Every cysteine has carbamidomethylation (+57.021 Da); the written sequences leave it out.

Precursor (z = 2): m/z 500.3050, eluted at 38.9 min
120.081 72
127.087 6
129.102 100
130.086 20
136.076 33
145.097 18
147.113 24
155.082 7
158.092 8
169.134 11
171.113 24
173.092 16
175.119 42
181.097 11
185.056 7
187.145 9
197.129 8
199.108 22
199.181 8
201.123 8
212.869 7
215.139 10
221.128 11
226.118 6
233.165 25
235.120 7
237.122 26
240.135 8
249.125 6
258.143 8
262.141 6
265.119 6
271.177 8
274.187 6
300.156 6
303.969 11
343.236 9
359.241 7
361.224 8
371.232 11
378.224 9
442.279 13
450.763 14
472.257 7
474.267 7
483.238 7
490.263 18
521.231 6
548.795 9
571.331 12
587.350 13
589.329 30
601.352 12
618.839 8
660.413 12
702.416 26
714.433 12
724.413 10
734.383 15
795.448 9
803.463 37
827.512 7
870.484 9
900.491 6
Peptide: TALLHVFAK - 99%
Modifications: none
Formula: C48H78N12O11
Calculated monoisotopic mass: 998.5913 Da
Share of listed intensity explained: 31%
Cleavages seen: 4 of 8
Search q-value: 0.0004
Protein: Rho-related GTP-binding protein RhoE (RND3, P61587)
Position in protein: 37-45
Observed mass: 998.595 Da
Stretches of unproven order: T1-A2, H5-A8
Peak labels:
- F immonium, 120.081
- y1-H2O, 129.102
- y1-NH3, 130.086
- a2, 145.097
- y1, 147.113
- b2-H2O, 155.082
- b2, 173.092
- y2-NH3, 201.123
- y5, 601.352
- y6, 714.433
- y7, 827.512
Likely interfering peptide: KPTFEVAHLDLAR (3+, m/z 499.61): y1 175.119, y3 359.241, y4 474.267, y5 587.350, y6 724.413, y7 795.448

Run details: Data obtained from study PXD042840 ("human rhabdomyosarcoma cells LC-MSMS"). The sample was prepared from Homo sapiens. Experimental condition: strain: RD cell line; EV-A71 strain H; material: cells; medium: DMEM with 2% FBS; treatment: EV-A71 infection + vehicle (PBS); dose: MOI 0.01; time: 24 h. The digest was prepared with trypsin. How were the spectra acquired? On Q Exactive HF, using HCD.